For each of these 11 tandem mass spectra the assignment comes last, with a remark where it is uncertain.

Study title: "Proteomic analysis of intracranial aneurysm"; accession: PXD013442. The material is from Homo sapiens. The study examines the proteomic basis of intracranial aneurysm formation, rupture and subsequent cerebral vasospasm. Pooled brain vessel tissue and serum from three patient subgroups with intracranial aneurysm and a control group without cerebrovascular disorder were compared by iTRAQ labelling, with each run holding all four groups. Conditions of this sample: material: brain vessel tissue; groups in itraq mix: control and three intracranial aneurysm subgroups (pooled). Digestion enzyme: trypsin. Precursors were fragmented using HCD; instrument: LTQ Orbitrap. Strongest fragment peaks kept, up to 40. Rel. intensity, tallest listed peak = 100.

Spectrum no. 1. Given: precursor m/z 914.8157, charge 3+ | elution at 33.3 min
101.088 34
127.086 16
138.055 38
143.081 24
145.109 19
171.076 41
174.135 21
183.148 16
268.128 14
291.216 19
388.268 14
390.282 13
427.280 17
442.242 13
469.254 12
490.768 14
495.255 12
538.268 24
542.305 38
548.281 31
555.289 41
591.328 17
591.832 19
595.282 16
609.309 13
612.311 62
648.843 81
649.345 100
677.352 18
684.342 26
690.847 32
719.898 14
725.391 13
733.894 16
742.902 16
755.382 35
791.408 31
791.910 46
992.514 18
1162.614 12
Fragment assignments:
m/z 442.242: y4
m/z 555.289: y5 +P[+15.9949]
m/z 612.311: y6 +G
m/z 725.391: y7 +I
m/z 992.514: y10 +P[+15.9949]GP
m/z 1162.614: y12 +GL
m/z 469.254: b4
m/z 684.342: b7 +SAG
m/z 755.382: b8 +A
m/z 591.328: b11++ +PGK[+144.1021]
m/z 648.843: b12++ +D
m/z 677.352: b13++ +G
m/z 733.894: b14++ +L
m/z 595.282: y6-NH3
m/z 538.268: b5-H2O
m/z 609.309: b6-H2O
m/z 174.135: a1
m/z 143.081: int P[+15.9949]G-CO
m/z 171.076: int P[+15.9949]G
m/z 268.128: int PP[+15.9949]G
m/z 427.280: int PGK[+144.1021]
m/z 542.305: int PGK[+144.1021]D
m/z 145.109: whole tag
m/z 591.832: b11++ isotope
m/z 649.345: b12++ isotope
Call: [+144.1021]-GPP[+15.9949]GSAGAPGK[+144.1021]DGLNGLP[+15.9949]GPIGP[+15.9949]P[+15.9949]GPR
Assignment confidence: weak, 55%
Could also be: [+144.1021]-GPP[+15.9949]GSAGAPGK[+144.1021]DGLNGLP[+15.9949]GPIGPP[+15.9949]GP[+15.9949]R, very weak, 5%
Measured neutral mass: 2741.425 Da

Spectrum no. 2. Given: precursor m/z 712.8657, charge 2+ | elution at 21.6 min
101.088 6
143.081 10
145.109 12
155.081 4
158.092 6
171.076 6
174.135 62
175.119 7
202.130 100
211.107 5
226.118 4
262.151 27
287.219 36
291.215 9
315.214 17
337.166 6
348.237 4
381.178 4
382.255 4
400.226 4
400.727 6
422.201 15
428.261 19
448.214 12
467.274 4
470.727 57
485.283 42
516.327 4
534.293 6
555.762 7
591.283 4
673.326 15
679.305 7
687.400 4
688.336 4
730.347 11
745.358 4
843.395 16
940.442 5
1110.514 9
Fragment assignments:
m/z 175.119: y1 +R
m/z 262.151: y2 +S
m/z 448.214: y4 +GE
m/z 673.326: y6 +PQ
m/z 337.166: y6++
m/z 730.347: y7 +G
m/z 843.395: y8 +P[+15.9949]
m/z 422.201: y8++
m/z 940.442: y9 +P
m/z 470.727: y9++
m/z 1110.514: y11 +P[+15.9949]G
m/z 555.762: y11++
m/z 202.130: b1 +[+144.1021]-G
m/z 315.214: b2 +L
m/z 428.261: b3 +P[+15.9949]
m/z 485.283: b4 +G
m/z 158.092: y1-NH3
m/z 467.274: b4-H2O
m/z 174.135: a1
m/z 287.219: a2
m/z 143.081: int P[+15.9949]G-CO
m/z 155.081: int GP
m/z 171.076: int P[+15.9949]G
m/z 211.107: int PP[+15.9949]
m/z 226.118: int PQ
m/z 381.178: int P[+15.9949]GPP[+15.9949]
m/z 145.109: whole tag
Call: [+144.1021]-GLP[+15.9949]GPP[+15.9949]GPQGESR
Assignment confidence: moderate, 75%
Could also be: nothing close
Measured neutral mass: 1423.717 Da

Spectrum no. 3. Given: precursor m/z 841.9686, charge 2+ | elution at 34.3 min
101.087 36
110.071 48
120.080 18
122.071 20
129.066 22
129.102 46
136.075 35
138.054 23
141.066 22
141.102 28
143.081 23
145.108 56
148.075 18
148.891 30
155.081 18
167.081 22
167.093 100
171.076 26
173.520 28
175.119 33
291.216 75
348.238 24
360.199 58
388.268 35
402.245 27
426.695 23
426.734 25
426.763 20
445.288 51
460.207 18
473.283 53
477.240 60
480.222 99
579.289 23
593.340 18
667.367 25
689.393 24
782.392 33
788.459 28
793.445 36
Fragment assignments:
m/z 175.119: y1 +R
m/z 477.240: y5
m/z 689.393: y7 +LV
m/z 788.459: y8 +V
m/z 360.199: b2 +[+144.1021]-SQ
m/z 473.283: b3 +I
m/z 667.367: b4 +H[+57.0215]
m/z 782.392: b5 +D
m/z 445.288: a3
m/z 110.071: immonium H
m/z 145.108: whole tag
Call: [+144.1021]-SQIH[+57.0215]DIVLVGGSTR
Assignment confidence: moderate, 75%
Could also be: nothing close
Measured neutral mass: 1681.923 Da

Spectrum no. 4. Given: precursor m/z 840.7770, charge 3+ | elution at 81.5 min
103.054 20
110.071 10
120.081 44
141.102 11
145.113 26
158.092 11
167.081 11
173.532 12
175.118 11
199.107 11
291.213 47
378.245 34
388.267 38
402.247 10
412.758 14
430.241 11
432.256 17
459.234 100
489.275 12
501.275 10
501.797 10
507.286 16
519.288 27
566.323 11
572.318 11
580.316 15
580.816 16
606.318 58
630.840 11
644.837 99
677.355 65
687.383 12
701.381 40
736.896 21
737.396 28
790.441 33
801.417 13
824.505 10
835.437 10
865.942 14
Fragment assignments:
m/z 175.118: y1 +R
m/z 432.256: y4 +LSG
m/z 519.288: y5 +S
m/z 606.318: y6 +S
m/z 677.355: y7 +A
m/z 790.441: y8 +L
m/z 459.234: b3 +[+144.1021]-QAD
m/z 572.318: b4 +L
m/z 580.316: b7++ +E[+57.0215]K[+144.1021]E
m/z 644.837: b8++ +E
m/z 701.381: b9++ +L
m/z 736.896: b10++ +A
m/z 801.417: b11++ +E
m/z 865.942: b12++ +E
m/z 158.092: y1-NH3
m/z 501.275: y5-H2O
m/z 507.286: b6-NH3++
m/z 402.247: int K[+144.1021]E
m/z 687.383: int DLE[+57.0215]K[+144.1021]
m/z 580.816: b7++ isotope
m/z 737.396: b10++ isotope
Call: [+144.1021]-QADLE[+57.0215]K[+144.1021]EELAEELASSLSGR
Assignment confidence: very weak, 20%
Could also be: [+144.1021]-QADLEK[+144.1021]E[+57.0215]ELAEELASSLSGR, very weak, 15%
Measured neutral mass: 2519.309 Da

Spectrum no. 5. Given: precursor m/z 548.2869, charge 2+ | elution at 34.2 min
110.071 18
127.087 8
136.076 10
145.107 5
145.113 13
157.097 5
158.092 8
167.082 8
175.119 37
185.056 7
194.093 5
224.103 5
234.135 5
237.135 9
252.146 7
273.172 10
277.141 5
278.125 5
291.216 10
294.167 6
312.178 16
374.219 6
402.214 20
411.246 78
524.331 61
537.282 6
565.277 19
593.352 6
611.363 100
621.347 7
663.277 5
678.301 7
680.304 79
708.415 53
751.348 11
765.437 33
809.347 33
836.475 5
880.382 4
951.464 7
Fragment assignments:
m/z 175.119: y1 +R
m/z 751.348: y9
m/z 158.092: y1-NH3
Call: [+144.1021]-SLGGGFGGGSR
Assignment confidence: weak, 45%
Could also be: [+144.1021]-SIFEYHR, very weak, 10%
Measured neutral mass: 1094.559 Da

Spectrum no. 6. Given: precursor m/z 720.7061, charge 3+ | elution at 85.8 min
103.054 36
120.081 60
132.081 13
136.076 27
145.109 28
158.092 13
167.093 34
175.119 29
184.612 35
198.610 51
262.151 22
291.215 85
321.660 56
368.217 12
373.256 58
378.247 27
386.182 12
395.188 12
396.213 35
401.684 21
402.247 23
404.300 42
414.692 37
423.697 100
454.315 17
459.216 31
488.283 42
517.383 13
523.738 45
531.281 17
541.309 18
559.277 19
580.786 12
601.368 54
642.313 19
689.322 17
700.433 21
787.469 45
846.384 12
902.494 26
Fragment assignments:
m/z 175.119: y1 +R
m/z 373.256: y3 +VV
m/z 488.283: y4 +D
m/z 601.368: y5 +L
m/z 700.433: y6 +V
m/z 787.469: y7 +S
m/z 902.494: y8 +D
m/z 396.213: b2 +[+144.1021]-GH[+57.0215]
m/z 198.610: b2++
m/z 559.277: b3 +Y
m/z 395.188: b5++ +TE
m/z 846.384: b6 +G
m/z 423.697: b6++
m/z 459.216: b7++ +A
m/z 523.738: b8++ +E
m/z 158.092: y1-NH3
m/z 642.313: b4-H2O
m/z 321.660: b4-H2O++
m/z 386.182: b5-H2O++
m/z 414.692: b6-H2O++
m/z 368.217: a2
m/z 531.281: a3
m/z 136.076: immonium Y
m/z 145.109: whole tag
Call: [+144.1021]-GH[+57.0215]YTEGAELVDSVLDVVR
Assignment confidence: moderate, 75%
Could also be: nothing close
Measured neutral mass: 2159.096 Da

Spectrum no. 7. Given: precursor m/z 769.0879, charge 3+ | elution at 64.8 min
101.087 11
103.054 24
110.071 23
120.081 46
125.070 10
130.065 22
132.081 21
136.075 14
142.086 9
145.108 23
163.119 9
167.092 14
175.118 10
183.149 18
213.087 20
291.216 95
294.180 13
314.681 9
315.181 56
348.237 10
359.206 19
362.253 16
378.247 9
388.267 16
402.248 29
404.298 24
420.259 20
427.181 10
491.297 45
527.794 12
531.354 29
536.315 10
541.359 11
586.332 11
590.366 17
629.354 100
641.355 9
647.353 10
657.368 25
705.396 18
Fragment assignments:
m/z 291.216: y1 +K[+144.1021]
m/z 420.259: y2 +E
m/z 491.297: y3 +A
m/z 590.366: y4 +V
m/z 705.396: y5 +D
m/z 629.354: b3 +[+144.1021]-K[+144.1021]D[-18.0106]D
m/z 315.181: b3++
m/z 527.794: b7++
m/z 641.355: b9++ +LN
m/z 402.248: y2-H2O
m/z 213.087: int DP
m/z 120.081: immonium F
Call: [+144.1021]-K[+144.1021]D[-18.0106]DPLTNLNTAFDVAEK[+144.1021]
Assignment confidence: weak, 45%
Could also be: [+144.1021]-K[+144.1021]DD[-18.0106]PLTNLNTAFDVAEK[+144.1021], weak, 45%
Organism: Homo sapiens
Measured neutral mass: 2304.242 Da

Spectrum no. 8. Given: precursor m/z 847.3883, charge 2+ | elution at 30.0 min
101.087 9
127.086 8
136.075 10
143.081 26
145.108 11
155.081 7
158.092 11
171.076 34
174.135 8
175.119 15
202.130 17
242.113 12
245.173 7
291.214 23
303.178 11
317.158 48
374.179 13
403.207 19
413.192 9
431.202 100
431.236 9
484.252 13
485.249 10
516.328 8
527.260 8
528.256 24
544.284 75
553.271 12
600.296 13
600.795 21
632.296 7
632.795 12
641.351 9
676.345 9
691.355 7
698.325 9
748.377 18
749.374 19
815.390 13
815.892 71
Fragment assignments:
m/z 175.119: y1 +R
m/z 303.178: y3 +AG
m/z 431.236: y5 +GA
m/z 544.284: y6 +P[+15.9949]
m/z 691.355: y7 +F
m/z 748.377: y8 +G
m/z 632.296: y13++
m/z 202.130: b1 +[+144.1021]-G
m/z 317.158: b2 +D
m/z 374.179: b3 +G
m/z 431.202: b4 +G
m/z 528.256: b5 +P
m/z 698.325: b7 +P[+15.9949]G
m/z 158.092: y1-NH3
m/z 527.260: y6-NH3
m/z 600.296: y13-CH4SO++
m/z 413.192: b4-H2O
m/z 174.135: a1
m/z 403.207: a4
m/z 815.390: precursor-CH4SO++
m/z 127.086: int GP-CO
m/z 143.081: int AA
m/z 155.081: int GP
m/z 171.076: int P[+15.9949]G
m/z 242.113: int P[+15.9949]GA
m/z 145.108: whole tag
Call: [+144.1021]-GDGGPP[+15.9949]GM[+15.9949]TGFP[+15.9949]GAAGR
Assignment confidence: moderate, 70%
Could also be: nothing close
Measured neutral mass: 1692.762 Da

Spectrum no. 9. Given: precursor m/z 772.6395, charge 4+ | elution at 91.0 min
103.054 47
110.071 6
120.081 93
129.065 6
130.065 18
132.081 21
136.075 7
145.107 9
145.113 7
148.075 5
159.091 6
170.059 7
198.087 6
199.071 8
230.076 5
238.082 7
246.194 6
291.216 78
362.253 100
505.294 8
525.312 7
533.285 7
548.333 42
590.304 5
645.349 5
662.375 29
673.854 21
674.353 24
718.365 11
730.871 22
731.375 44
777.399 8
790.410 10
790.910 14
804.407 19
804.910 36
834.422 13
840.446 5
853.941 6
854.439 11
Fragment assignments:
m/z 291.216: y1 +K[+144.1021]
m/z 362.253: y2 +A
m/z 548.333: y3 +W
m/z 662.375: y4 +N
m/z 777.399: y5 +N[+0.9840]
m/z 834.422: y6 +G
m/z 533.285: b4
m/z 590.304: b5 +G
m/z 718.365: b6 +Q
m/z 673.854: b11++
m/z 730.871: b12++ +N
m/z 804.407: b13++ +F
m/z 853.941: b14++ +V
m/z 645.349: y4-NH3
m/z 505.294: a4
m/z 129.065: int GA
m/z 230.076: int DN
m/z 120.081: immonium F
m/z 159.091: immonium W
m/z 674.353: b11++ isotope
m/z 804.910: b13++ isotope
m/z 854.439: b14++ isotope
Call: [+144.1021]-SGPFGQIFRPDNFVFGQSGAGN[+0.9840]NWAK[+144.1021]
Assignment confidence: strong, 95%
Could also be: nothing close
Formula: C136[13C]6H203N37[15N]2O39
Measured neutral mass: 3086.529 Da

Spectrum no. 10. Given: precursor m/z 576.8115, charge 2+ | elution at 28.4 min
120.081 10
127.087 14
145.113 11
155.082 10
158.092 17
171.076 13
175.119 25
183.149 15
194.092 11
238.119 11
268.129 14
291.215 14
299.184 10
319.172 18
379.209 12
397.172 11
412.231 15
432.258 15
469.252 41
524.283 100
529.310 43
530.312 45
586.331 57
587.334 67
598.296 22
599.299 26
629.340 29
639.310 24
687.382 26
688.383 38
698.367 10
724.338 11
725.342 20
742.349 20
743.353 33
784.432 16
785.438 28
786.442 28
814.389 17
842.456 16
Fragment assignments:
m/z 175.119: y1 +R
m/z 524.283: y4 +TFT
m/z 639.310: y5 +N[+0.9840]
m/z 629.340: b4
m/z 158.092: y1-NH3
m/z 120.081: immonium F
Call: [+144.1021]-IQQN[+0.9840]TFTR
Assignment confidence: very weak, 35%
Could also be: nothing close
Measured neutral mass: 1151.608 Da

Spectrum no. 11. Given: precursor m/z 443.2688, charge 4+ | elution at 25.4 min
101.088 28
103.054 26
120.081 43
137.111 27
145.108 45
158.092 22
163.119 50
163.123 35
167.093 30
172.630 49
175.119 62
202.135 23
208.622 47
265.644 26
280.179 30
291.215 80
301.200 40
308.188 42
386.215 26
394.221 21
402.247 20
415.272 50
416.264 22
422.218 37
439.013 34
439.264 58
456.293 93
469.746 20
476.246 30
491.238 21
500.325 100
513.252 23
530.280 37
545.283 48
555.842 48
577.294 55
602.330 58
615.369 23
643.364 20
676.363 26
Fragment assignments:
m/z 175.119: y1 +R
m/z 456.293: y4 +PAI
m/z 415.272: y6++ +TK[+144.1021]
m/z 500.325: y8++ +GI
m/z 208.622: b2++ +[+144.1021]-RD
m/z 530.280: b3 +N
m/z 265.644: b3++
m/z 643.364: b4 +I
m/z 386.215: b5++ +Q
m/z 158.092: y1-NH3
m/z 439.264: y4-NH3
m/z 555.842: y9-NH3++
m/z 513.252: b3-NH3
m/z 615.369: a4
m/z 439.013: precursor-NH3++++
m/z 145.108: whole tag
Call: [+144.1021]-RDNIQGITK[+144.1021]PAIR
Assignment confidence: very strong, 99%
Could also be: nothing close
Formula: C71[13C]6H136N24[15N]2O21
Organism: Homo sapiens
Measured neutral mass: 1769.046 Da